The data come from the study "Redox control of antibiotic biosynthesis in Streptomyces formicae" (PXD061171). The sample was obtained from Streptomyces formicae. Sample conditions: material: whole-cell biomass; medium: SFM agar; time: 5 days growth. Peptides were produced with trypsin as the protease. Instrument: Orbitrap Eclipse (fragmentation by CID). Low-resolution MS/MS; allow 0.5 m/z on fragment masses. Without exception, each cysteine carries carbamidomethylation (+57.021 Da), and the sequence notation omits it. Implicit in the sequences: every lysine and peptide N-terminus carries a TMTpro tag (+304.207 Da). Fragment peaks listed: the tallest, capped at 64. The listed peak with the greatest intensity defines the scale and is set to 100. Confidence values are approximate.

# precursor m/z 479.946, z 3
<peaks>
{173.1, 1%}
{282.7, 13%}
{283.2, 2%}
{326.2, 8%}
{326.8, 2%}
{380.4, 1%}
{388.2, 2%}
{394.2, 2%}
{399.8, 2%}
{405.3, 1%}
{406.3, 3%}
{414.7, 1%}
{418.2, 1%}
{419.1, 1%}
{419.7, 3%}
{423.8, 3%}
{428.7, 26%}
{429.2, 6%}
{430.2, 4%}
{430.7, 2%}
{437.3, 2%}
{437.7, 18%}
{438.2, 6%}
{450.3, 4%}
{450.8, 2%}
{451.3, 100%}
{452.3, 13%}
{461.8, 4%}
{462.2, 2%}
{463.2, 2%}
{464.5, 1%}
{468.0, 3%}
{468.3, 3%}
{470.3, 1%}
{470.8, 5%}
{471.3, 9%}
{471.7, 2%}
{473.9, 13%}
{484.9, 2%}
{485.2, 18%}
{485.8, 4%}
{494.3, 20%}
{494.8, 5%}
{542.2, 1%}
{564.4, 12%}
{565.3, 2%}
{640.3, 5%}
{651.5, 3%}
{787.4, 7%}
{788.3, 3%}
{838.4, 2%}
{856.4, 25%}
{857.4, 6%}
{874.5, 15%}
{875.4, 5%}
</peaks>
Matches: {"YGDFSLK": 0.99}
PTMs: only the fixed ones
Theoretical neutral mass: 1436.8161 Da
Explained intensity: 77%
Backbone bonds with an ion: 5 of 6
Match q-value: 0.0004
Order taken from the database: G2-D3
Peaks accounted for: 451.3: y1, 564.4: y2, 282.7: y2 2+, 651.5: y3, 326.2: y3 2+, 468.3: b1, 640.3: b3, 787.4: b4, 394.2: b4 2+, 874.5: b5, 437.7: b5 2+, 494.3: b6 2+, 856.4: b5-H2O, 428.7: b5-H2O 2+, 485.2: b6-H2O 2+, 473.9: p-H2O 3+, 452.3: y1 iso1, 565.3: y2 iso1, 788.3: b4 iso1, 857.4: b5-H2O iso1, 875.4: b5 iso1